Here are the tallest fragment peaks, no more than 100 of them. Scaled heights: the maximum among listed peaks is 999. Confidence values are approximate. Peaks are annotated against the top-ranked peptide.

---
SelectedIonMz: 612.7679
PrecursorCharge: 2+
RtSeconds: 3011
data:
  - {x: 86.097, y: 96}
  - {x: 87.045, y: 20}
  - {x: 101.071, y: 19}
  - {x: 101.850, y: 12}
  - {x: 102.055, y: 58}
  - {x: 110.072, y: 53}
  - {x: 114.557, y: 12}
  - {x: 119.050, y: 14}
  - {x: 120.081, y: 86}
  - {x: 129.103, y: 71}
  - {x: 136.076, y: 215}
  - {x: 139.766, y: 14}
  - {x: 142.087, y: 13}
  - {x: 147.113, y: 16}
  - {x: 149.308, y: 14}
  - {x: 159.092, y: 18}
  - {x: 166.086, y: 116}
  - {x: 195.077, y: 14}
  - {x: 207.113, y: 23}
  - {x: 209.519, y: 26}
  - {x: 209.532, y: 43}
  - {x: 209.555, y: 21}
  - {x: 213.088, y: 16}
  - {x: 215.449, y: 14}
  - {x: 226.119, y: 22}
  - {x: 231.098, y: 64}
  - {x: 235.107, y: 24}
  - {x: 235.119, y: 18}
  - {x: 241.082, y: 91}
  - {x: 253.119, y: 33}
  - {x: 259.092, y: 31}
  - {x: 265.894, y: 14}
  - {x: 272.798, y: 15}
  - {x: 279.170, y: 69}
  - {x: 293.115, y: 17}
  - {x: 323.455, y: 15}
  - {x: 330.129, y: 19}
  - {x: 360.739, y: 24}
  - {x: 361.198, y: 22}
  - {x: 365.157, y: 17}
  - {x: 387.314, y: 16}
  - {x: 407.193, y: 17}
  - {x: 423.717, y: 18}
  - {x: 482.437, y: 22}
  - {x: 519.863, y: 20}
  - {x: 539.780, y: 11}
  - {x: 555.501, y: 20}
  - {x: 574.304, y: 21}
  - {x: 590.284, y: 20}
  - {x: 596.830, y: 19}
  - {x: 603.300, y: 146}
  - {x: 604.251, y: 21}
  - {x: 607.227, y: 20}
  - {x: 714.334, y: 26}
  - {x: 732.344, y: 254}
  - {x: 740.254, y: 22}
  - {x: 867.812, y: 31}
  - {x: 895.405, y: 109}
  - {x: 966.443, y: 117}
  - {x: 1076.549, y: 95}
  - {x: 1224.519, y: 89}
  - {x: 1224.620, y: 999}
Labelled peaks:
ion	m/z
y2 +RW	361.198
y4 +NQ	603.300
y5 +E	732.344
y6 +Y	895.405
y7 +A	966.443
b2 +EE	259.092
b3 +A	330.129
y5-H2O	714.334
b2-H2O	241.082
a1	102.055
a2	231.098
precursor-NH3^2	604.251
imm. Q	101.071
imm. Y	136.076
imm. W	159.092
Candidates, best first:
1. EEAYENQRW (confident, 99%)
PTMs: none; Formula: C53H73N15O19; Matched intensity: 33%; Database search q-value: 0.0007; Protein match: Tectonin beta-propeller repeat-containing protein 1 (TECPR1, Q7Z6L1); Location: 69-77; Species: Homo sapiens; Precursor neutral mass: 1223.521 Da; Residues the ladder does not order: N6-Q7, R8-W9

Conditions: The sample analysed here came from Homo sapiens. Sample details: material: lung tumor tissue; clinical group: non-small cell lung carcinoma; extract: MHC class I immunoprecipitation (W6/32), eluted peptides. Digestion: none; peptides measured without protease treatment. The measurements were made on orbitrap.